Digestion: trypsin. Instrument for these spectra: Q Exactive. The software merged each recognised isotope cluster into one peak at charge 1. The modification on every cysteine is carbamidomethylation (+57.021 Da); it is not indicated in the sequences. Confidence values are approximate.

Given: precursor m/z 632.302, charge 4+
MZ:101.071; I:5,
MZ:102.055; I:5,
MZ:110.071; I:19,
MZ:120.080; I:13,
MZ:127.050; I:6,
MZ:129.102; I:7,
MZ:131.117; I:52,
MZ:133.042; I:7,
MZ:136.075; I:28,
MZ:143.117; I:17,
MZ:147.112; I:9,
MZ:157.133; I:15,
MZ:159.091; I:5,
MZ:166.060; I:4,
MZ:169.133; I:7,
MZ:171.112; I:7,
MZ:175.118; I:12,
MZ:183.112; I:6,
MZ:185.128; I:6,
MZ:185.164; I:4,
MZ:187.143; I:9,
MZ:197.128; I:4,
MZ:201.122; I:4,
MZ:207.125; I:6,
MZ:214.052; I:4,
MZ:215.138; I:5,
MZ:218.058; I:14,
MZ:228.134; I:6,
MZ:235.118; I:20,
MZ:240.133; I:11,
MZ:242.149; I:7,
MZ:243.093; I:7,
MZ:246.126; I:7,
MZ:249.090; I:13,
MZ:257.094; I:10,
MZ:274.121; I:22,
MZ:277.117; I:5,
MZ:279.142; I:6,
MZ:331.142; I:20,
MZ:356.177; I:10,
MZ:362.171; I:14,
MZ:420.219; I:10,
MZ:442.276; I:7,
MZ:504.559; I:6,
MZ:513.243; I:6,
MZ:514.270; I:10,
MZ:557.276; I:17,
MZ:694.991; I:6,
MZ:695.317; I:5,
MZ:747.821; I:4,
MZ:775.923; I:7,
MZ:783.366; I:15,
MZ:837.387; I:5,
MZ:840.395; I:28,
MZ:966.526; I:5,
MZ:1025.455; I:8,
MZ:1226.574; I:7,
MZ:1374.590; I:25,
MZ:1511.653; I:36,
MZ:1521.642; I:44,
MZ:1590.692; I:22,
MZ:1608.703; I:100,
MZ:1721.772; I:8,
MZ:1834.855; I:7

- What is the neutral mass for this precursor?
  2525.179 Da, calculated as (m/z − 1.00728) × 4.

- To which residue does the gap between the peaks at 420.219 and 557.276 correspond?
  The spacing of 137.057 matches histidine (H), whose residue mass is 137.059.

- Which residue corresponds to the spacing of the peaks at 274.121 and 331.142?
  Measured gap 57.021 versus residue mass 57.021: a match to glycine (G).

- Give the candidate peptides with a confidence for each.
  - LCGLTM[Oxidation]LLPHGYEGQGPEHSSAR (confident)

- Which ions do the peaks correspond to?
  y1 +R 175.118 | y4 +SSA 420.219 | y5 +H 557.276 | y5²⁺ 279.142 | y7 +PE 783.366 | y8 +G 840.395 | y10²⁺ +GQ 513.243 | y13 +GYE 1374.590 | y14 +H 1511.653 | y14³⁺ 504.559 | y15 +P 1608.703 | y16 +L 1721.772 | y17 +L 1834.855 | y19³⁺ +TM[Oxidation] 694.991 | b2 +LC 274.121 | b3 +G 331.142 | y14-NH3²⁺ 747.821 | y15-H2O 1590.692 | a2 246.126 | internal-GL-CO 143.117 | internal-GL 171.112 | internal-LT-CO 187.143 | internal-LT-H2O 197.128 | internal-LT 215.138 | internal-CG 218.058 | internal-PH 235.118 | internal-TM[Oxidation] 249.090 | internal-LTM[Oxidation] 362.171 | imm. Q 101.071 | imm. E 102.055 | imm. H 110.071 | imm. C(cam) 133.042 | imm. Y 136.075

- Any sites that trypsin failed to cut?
  No.

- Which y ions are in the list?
  y1, y4, y5, y7, y8, y10, y13, y14, y15, y16, y17 and y19.

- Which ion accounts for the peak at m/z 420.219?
  The ion at m/z 420.219 is y4, corresponding to the last 4 residues (SSAR), charge 1+.